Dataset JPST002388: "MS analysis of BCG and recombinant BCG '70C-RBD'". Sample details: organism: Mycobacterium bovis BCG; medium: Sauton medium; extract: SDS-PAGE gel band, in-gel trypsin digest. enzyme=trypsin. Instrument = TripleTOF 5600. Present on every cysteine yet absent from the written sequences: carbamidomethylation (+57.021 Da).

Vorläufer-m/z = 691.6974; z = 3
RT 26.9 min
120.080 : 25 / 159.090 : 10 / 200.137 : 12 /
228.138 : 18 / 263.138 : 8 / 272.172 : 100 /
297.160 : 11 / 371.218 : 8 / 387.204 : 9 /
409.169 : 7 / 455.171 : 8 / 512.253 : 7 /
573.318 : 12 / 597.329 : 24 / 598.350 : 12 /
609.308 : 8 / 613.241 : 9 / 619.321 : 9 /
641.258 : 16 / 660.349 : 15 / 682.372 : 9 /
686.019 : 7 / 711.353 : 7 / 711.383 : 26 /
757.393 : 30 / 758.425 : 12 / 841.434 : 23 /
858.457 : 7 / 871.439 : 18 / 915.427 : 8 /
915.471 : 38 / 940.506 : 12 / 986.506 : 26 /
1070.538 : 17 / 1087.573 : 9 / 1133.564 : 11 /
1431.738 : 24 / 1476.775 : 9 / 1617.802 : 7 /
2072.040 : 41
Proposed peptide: NLSVALNEVFAGFNPLDPR
Conf.: confident, 99%
Next best: none
Mods: none; Elemental formula: C94H145N25O28; Calculated monoisotopic mass: 2072.0691 Da; Mass error: +0.6 ppm; Explained intensity: 62%; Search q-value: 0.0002; Precursor neutral mass: 2072.070 Da; Order not fixed by the main ion series: N1-L2, S3-L6, N7-E8, P15-L16, P18-R19
Ions assigned: 272.172: y2 | 387.204: y3 | 597.329: y5 | 711.383: y6 | 858.457: y7 | 915.471: y8 | 986.506: y9 | 1133.564: y10 | 228.138: b2 | 598.350: b6 | 841.434: b8 | 940.506: b9 | 1087.573: b10 | 1476.775: b14 | 871.439: y16-NH3++ | 297.160: b3-H2O | 1070.538: b10-NH3 | 200.137: a2 | 686.019: parent-NH3+++ | 120.080: F immonium